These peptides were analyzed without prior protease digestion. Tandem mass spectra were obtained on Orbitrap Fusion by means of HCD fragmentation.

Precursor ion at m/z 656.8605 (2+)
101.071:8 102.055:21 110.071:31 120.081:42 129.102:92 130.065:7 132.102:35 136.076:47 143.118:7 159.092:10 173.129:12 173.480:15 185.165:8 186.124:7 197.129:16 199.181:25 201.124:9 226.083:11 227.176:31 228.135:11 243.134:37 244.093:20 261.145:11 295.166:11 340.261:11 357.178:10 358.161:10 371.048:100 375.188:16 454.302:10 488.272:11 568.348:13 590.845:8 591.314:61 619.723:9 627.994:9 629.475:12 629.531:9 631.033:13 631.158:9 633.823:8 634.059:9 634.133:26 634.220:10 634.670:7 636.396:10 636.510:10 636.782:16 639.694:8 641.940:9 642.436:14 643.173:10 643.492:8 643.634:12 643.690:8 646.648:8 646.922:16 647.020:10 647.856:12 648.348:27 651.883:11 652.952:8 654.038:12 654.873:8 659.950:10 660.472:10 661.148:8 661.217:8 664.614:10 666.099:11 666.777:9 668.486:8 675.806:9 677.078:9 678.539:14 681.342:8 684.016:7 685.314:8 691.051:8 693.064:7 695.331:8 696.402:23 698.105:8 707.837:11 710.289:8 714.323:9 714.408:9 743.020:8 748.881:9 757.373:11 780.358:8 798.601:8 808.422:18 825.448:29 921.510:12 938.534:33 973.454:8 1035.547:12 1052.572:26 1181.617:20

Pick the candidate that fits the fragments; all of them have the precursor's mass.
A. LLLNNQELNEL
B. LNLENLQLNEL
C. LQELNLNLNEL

Result: A, LLLNNQELNEL. Tally of matched b and y ions: 14 for A, 9 for B and 8 for C.

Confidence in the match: almost certain
Peak assignments: 101.071: immonium Q, 102.055: immonium E, 132.102: y1, 199.181: a2, 227.176: b2, 243.134: y2-H2O, 261.145: y2, 340.261: b3, 357.178: y3-H2O, 358.161: y3-NH3, 375.188: y3, 454.302: b4, 488.272: y4, 568.348: b5, 647.856: p-H2O^2, 648.348: p-NH3^2, 696.402: b6, 808.422: b7-NH3, 825.448: b7, 921.510: b8-NH3, 938.534: b8, 973.454: y8, 1035.547: b9-NH3, 1052.572: b9, 1181.617: b10